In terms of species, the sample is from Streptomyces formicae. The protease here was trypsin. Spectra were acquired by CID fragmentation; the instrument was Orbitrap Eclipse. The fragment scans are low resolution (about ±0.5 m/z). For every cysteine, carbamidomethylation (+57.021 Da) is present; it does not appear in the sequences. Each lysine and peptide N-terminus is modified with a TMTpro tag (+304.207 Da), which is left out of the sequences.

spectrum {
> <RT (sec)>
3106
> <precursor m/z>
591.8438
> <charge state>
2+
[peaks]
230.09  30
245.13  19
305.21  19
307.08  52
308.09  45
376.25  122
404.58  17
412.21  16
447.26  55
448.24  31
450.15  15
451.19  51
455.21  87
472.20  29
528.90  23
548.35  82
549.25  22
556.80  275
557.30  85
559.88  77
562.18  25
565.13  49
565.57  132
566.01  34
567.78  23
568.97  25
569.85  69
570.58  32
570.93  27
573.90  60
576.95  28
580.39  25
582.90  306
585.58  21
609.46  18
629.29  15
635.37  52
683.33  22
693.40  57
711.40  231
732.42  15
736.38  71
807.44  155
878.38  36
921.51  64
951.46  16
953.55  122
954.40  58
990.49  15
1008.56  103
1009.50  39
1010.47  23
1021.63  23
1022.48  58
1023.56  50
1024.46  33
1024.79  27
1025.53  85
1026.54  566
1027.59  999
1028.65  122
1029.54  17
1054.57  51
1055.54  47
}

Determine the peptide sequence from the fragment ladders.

The neutral mass is 1181.673 Da for the 2+ precursor at m/z 591.8438.

From a start of water plus a proton (19.018), the y ions read from the C-terminal end:
y 472.20: +453.18 = a stretch that the mass alone does not identify
y 635.37: +163.17 = Y
y 736.38: +101.01 = T
y 807.44: +71.06 = A
Last y ion to MH+: 375.24 = A with the terminal +304.21

b-ion ladder, read starting at the N-terminus, from a single proton (1.007):
b1 376.25: +375.24 = A with the terminal +304.21
b2 447.26: +71.01 = A
b3 548.35: +101.09 = T
b4 711.40: +163.05 = Y
b6 921.51: +210.11 = possibly L/I + P (order not shown)
b7 1008.56: +87.05 = S
Gap from the last b ion to MH+ - H2O: 156.11 = R

Together the steps give AATY(210.11 Da)SR, with each open stretch written as its mass.

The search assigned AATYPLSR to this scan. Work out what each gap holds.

- PL: calculated 210.137, observed 210.11
Whole peptide: calculated 1181.673 Da, measured 1181.673.

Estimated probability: 99%
Labelled peaks:
245.13,y2-NH3
376.25,b1
447.26,b2
455.21,y4-NH3
472.20,y4
548.35,b3
549.25,b3 13C
582.90,precursor-H2O^2
635.37,y5
693.40,b4-H2O
711.40,b4
736.38,y6
807.44,y7
921.51,b6
1008.56,b7
1009.50,b7 13C